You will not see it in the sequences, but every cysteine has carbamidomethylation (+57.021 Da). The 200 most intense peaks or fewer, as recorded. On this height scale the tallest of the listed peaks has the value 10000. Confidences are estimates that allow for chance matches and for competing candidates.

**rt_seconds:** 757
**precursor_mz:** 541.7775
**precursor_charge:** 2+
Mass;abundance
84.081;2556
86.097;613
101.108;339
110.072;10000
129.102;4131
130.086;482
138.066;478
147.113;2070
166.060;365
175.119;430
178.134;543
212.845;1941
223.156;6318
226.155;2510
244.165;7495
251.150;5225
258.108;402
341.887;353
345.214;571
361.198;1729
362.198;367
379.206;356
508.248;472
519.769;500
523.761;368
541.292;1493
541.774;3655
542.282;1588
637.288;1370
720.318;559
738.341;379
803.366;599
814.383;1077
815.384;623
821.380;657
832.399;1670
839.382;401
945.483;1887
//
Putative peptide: HLQEETTPK
Reliability: 99%
Modified residues: none; Formula: C46H75N13O17; Theoretical neutral mass: 1081.5404 Da; Share of listed intensity explained: 87%; Cleavages seen: 8 of 8; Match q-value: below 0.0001
Peak assignments:
110.072: immonium H
244.165: y(2)
223.156: a(2)
251.150: b(2)
129.102: y(1)-H2O
541.774: precursor²⁺
84.081: immonium K-NH3
226.155: y(2)-H2O
147.113: y(1)
945.483: y(8)
361.198: b(3)-H2O
832.399: y(7)
637.288: b(5)
814.383: y(7)-H2O
821.380: b(7)-H2O
815.384: y(7)-H2O+i
86.097: immonium L/I
345.214: y(3)
720.318: b(6)-H2O
130.086: y(1)-NH3
508.248: b(4)
258.108: internal QE
839.382: b(7)
738.341: b(6)
362.198: b(3)-H2O+i
379.206: b(3)
101.108: immonium K

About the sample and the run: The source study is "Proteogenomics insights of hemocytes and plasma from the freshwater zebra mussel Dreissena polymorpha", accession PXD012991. The origin of the sample is Dreissena polymorpha. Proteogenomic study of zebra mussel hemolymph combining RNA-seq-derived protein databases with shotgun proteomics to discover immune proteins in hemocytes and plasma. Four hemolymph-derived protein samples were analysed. Proteins were proteolysed with trypsin. Data were collected on Q Exactive.